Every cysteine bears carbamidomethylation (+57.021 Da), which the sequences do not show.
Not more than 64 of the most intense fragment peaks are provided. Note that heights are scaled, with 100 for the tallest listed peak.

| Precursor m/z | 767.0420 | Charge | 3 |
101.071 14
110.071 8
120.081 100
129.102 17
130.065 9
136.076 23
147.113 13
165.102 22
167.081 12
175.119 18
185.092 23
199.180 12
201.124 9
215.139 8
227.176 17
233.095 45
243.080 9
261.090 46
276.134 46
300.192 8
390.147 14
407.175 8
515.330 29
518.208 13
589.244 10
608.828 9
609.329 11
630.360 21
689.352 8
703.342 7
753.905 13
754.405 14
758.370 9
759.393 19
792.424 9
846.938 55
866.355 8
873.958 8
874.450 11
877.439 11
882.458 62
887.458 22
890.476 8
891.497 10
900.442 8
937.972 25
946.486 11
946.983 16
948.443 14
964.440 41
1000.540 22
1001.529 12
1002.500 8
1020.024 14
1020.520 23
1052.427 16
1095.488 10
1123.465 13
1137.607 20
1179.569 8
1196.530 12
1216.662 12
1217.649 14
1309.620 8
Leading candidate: EMFQAGELQQHLQEN(deam)GIAVR (99%)
Formula: C98H155N29O33S; Calculated monoisotopic mass: 2298.1063 Da; Matched intensity: 60%; Bond coverage: 12 of 19
Fragment assignments: [(175.119, "y1"), (515.330, "y5"), (630.360, "y6"), (759.393, "y7"), (887.458, "y8"), (1000.540, "y9"), (1137.607, "y10"), (753.905, "y13(2+)"), (846.938, "y15(2+)"), (882.458, "y16(2+)"), (946.486, "y17(2+)"), (1020.024, "y18(2+)"), (261.090, "b2"), (937.972, "y17-NH3(2+)"), (243.080, "b2-H2O"), (390.147, "b3-H2O"), (518.208, "b4-H2O"), (589.244, "b5-H2O"), (233.095, "a2"), (276.134, "int(FQ)"), (407.175, "int(MFQ)"), (101.071, "imm Q"), (110.071, "imm H"), (120.081, "imm F"), (754.405, "y13(2+) isotope"), (946.983, "y17(2+) isotope"), (1020.520, "y18(2+) isotope")]

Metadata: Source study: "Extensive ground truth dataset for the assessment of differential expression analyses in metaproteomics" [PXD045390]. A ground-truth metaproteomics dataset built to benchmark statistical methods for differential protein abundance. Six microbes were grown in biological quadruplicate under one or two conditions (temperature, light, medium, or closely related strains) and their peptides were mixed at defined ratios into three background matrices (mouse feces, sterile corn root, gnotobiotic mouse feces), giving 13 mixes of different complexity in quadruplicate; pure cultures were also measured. The protein sample was treated with trypsin for digestion. Fragmentation: HCD; instrument: Orbitrap Exploris 480.